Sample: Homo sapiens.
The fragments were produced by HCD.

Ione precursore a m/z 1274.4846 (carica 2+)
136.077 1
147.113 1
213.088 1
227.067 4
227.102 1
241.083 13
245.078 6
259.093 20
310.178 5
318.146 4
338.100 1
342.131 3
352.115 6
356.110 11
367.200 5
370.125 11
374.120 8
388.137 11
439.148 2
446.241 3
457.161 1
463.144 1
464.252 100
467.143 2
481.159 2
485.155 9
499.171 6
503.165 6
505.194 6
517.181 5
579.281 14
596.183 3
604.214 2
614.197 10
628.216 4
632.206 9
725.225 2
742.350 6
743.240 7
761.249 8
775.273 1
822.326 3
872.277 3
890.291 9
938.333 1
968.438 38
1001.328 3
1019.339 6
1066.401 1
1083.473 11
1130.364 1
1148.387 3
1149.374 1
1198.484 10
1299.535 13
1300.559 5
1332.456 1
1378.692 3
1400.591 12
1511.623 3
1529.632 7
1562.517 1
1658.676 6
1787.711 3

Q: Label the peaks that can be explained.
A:
147.113 y1
310.178 y2
367.200 y3
464.252 y4
579.281 y5
742.350 y6
968.438 y8
1083.473 y9
1198.484 y10
1299.535 y11
1400.591 y12
1529.632 y13
1658.676 y14
1787.711 y15
245.078 b2
374.120 b3
503.165 b4
632.206 b5
761.249 b6
890.291 b7
1019.339 b8
1148.387 b9
446.241 y4-H2O
1511.623 y13-H2O
227.067 b2-H2O
356.110 b3-H2O
485.155 b4-H2O
614.197 b5-H2O
743.240 b6-H2O
872.277 b7-H2O
1001.328 b8-H2O
1130.364 b9-H2O
1332.456 b11-H2O
1562.517 b13-H2O
604.214 a5
213.088 int DP
227.102 int PE
241.083 int EE-H2O
259.093 int EE
318.146 int PGY
342.131 int DPE
370.125 int EEE-H2O
388.137 int EEE
457.161 int DDPE
505.194 int DPEY
517.181 int EEEE
136.077 Imm-Y

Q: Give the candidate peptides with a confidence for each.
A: EDEEEEEEETTDDPEYDPGYK (prob. 99%)

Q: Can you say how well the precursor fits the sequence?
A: The error is +3.5 ppm, given a calculated m/z of 1274.4801.

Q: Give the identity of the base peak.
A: mz=464.252; ion=y4; description=the last 4 residues (PGYK), charge 1+

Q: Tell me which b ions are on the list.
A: b2, b3, b4, b5, b6, b7, b8 and b9.